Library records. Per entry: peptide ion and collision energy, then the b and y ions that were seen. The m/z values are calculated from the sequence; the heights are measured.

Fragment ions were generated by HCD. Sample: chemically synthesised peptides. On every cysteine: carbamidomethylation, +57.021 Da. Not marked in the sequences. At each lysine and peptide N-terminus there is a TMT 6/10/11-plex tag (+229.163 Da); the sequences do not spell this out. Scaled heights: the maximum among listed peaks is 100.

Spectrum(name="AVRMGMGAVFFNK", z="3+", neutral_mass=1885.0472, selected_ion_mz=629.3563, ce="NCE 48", peaks={278.692: (18, "b(3)++"), 301.207: (83, "b(1)+"), 344.212: (5, "b(4)++"), 372.723: (8, "b(5)++"), 376.276: (100, "y(1)+"), 400.276: (48, "b(2)+"), 438.243: (5, "b(6)++"), 466.754: (32, "b(7)++"), 490.319: (70, "y(2)+"), 502.273: (40, "b(8)++"), 551.807: (18, "b(9)++"), 556.377: (10, "b(3)+"), 625.341: (5, "b(10)++"), 637.387: (40, "y(3)+"), 784.456: (18, "y(4)+"), 875.479: (2, "b(6)+"), 883.524: (2, "y(5)+"), 932.501: (10, "b(7)+"), 1003.538: (15, "b(8)+"), 1102.606: (5, "b(9)+")})

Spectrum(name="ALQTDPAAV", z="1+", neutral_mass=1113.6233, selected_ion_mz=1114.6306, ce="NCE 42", peaks={189.123: (2, "y(2)+"), 301.207: (100, "b(1)+"), 357.213: (2, "y(4)+"), 414.291: (48, "b(2)+"), 542.350: (29, "b(3)+"), 643.398: (6, "b(4)+"), 758.425: (19, "b(5)+"), 855.477: (1, "b(6)+")})

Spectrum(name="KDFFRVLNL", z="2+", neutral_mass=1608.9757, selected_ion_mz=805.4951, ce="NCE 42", peaks={132.102: (4, "y(1)+"), 246.145: (13, "y(2)+"), 498.800: (19, "b(4)++"), 576.850: (42, "b(5)++"), 587.428: (14, "b(1)+"), 614.398: (9, "y(5)+"), 626.384: (16, "b(6)++"), 682.926: (20, "b(7)++"), 702.455: (71, "b(2)+"), 739.948: (22, "b(8)++"), 761.467: (6, "y(6)+"), 849.523: (6, "b(3)+"), 908.535: (100, "y(7)+"), 996.592: (14, "b(4)+"), 1023.562: (12, "y(8)+")})

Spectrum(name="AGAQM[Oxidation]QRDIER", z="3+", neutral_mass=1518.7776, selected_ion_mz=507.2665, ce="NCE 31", peaks={175.119: (100, "y(1)+"), 417.246: (50, "y(3)+"), 429.266: (25, "b(3)+"), 532.273: (25, "y(4)+"), 552.277: (50, "b(8)++"), 557.324: (38, "b(4)+"), 608.819: (25, "b(9)++"), 673.340: (75, "b(10)++")})

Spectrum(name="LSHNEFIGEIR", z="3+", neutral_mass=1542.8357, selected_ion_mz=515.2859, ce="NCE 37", peaks={175.119: (25, "y(1)+"), 284.176: (50, "b(3)++"), 288.203: (61, "y(2)+"), 341.198: (100, "b(4)++"), 343.254: (19, "b(1)+"), 405.719: (83, "b(5)++"), 417.246: (4, "y(3)+"), 430.286: (61, "b(2)+"), 474.267: (70, "y(4)+"), 479.253: (15, "b(6)++"), 564.306: (1, "b(8)++"), 567.345: (45, "b(3)+"), 587.351: (58, "y(5)+"), 681.388: (5, "b(4)+"), 734.420: (44, "y(6)+"), 810.431: (5, "b(5)+"), 863.462: (18, "y(7)+"), 957.499: (2, "b(6)+"), 977.505: (11, "y(8)+")})

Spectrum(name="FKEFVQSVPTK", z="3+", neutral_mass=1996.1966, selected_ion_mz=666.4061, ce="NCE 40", peaks={287.692: (7, "y(3)++"), 367.752: (3, "b(2)++"), 376.276: (30, "y(1)+"), 377.239: (4, "b(1)+"), 432.273: (32, "b(3)++"), 477.323: (20, "y(2)+"), 505.807: (37, "b(4)++"), 555.342: (25, "b(5)++"), 574.376: (100, "y(3)+"), 619.371: (50, "b(6)++"), 662.887: (23, "b(7)++"), 673.445: (8, "y(4)+"), 712.421: (2, "b(8)++"), 734.497: (2, "b(2)+"), 760.477: (9, "y(5)+"), 863.539: (6, "b(3)+"), 888.535: (5, "y(6)+"), 987.604: (2, "y(7)+"), 1010.608: (9, "b(4)+"), 1109.676: (7, "b(5)+"), 1134.672: (2, "y(8)+"), 1237.734: (6, "b(6)+"), 1324.767: (5, "b(7)+"), 1423.835: (2, "b(8)+")})

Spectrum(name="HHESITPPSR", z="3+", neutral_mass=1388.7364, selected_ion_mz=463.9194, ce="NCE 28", peaks={175.119: (10, "y(1)+"), 228.632: (19, "y(4)++"), 252.648: (24, "b(2)++"), 279.156: (6, "y(5)++"), 317.169: (82, "b(3)++"), 359.204: (10, "y(3)+"), 360.685: (78, "b(4)++"), 367.229: (32, "b(1)+"), 417.227: (15, "b(5)++"), 456.257: (100, "y(4)+"), 467.751: (18, "b(6)++"), 504.288: (23, "b(2)+"), 512.265: (14, "y(9)++"), 557.304: (53, "y(5)+"), 670.388: (14, "y(6)+"), 757.420: (47, "y(7)+")})